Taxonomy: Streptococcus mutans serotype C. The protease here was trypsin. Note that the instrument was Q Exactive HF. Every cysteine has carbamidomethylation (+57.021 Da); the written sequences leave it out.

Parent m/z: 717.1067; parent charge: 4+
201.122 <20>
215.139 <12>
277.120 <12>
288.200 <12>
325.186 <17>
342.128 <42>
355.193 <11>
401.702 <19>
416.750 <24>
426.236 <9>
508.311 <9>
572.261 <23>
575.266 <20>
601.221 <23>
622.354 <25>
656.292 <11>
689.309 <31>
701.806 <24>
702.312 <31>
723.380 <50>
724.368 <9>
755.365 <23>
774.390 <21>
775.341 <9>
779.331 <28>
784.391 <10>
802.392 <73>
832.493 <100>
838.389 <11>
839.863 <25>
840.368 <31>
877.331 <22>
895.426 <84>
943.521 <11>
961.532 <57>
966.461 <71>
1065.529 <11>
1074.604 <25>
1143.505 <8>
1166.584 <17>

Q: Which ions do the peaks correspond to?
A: y4 at 508.311, y5 at 622.354, y7 at 832.493, y7(2+) at 416.750, y8 at 961.532, y9 at 1074.604, b5 at 575.266, b7 at 689.309, b8 at 802.392, b8(2+) at 401.702, b11 at 1143.505, b11(2+) at 572.261, b13(2+) at 701.806, b14(2+) at 775.341, b15(2+) at 839.863, y8-H2O at 943.521, internal TL at 215.139, internal FE at 277.120, internal PLN at 325.186, internal PED at 342.128, internal PLNT at 426.236, b13(2+) isotope at 702.312, b15(2+) isotope at 840.368

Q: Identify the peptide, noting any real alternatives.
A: SHHNVGGLPEDMQFELIEPLNTLFK
Match confidence: 90%
Also possible: none close

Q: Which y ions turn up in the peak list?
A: y4, y5, y7, y8 and y9.

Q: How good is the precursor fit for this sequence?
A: Error in ppm: -6.6 (calculated m/z 717.1115).

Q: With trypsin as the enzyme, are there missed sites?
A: No missed sites.

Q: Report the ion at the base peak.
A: m/z: 832.493 | Ion: y7 | Description: the last 7 residues (PLNTLFK), charge 1+